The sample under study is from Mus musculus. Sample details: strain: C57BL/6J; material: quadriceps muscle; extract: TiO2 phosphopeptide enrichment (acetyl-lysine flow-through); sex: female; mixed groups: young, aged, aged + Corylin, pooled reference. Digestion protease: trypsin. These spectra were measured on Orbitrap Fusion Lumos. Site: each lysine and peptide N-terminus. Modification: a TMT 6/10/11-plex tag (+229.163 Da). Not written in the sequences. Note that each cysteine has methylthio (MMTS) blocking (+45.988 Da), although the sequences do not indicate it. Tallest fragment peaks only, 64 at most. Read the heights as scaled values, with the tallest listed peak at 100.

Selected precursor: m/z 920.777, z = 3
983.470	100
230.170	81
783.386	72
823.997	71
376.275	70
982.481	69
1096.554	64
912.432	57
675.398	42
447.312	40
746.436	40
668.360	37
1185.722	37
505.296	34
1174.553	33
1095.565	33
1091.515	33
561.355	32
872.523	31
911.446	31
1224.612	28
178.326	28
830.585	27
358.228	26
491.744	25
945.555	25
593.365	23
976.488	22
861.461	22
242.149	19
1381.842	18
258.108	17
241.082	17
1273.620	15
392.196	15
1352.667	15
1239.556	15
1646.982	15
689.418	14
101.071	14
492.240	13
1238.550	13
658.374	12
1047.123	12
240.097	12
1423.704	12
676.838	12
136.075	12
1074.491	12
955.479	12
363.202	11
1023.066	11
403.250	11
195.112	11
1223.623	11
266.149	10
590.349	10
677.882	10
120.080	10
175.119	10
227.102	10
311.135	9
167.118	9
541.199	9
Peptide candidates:
1. QFYDQALQ(deam)QAVM(ox)DDDANNAK | possible, 40%
2. QFYDQALQQ(deam)AVM(ox)DDDANNAK | possible, 40%
3. QFYDQ(deam)ALQQAVM(ox)DDDANNAK | unlikely, 15%
The peaks do not settle the modification site.
Protein: CD81 antigen (Cd81, P35762)
Location: 125-144
Organism: Mus musculus
Precursor neutral mass: 2759.309 Da
Annotated peaks under the best match: 101.071 Q immonium, 120.080 F immonium, 136.075 Y immonium, 230.170 tag ion, 258.108 Q(deam)Q internal, 358.228 b1, 376.275 y1, 447.312 y2, 505.296 b2, 561.355 y3, 658.374 y4-NH3, 668.360 b3, 675.398 y4, 746.436 y5, 783.386 b4, 861.461 y6, 911.446 b5, 976.488 y7, 982.481 b6, 1074.491 y8-NH3, 1091.515 y8, 1095.565 b7, 1174.553 y9-CH4SO, 1224.612 b8, 1238.550 y9, 1239.556 y9 M+1, 1273.620 y10-CH4SO, 1352.667 b9, 1423.704 b10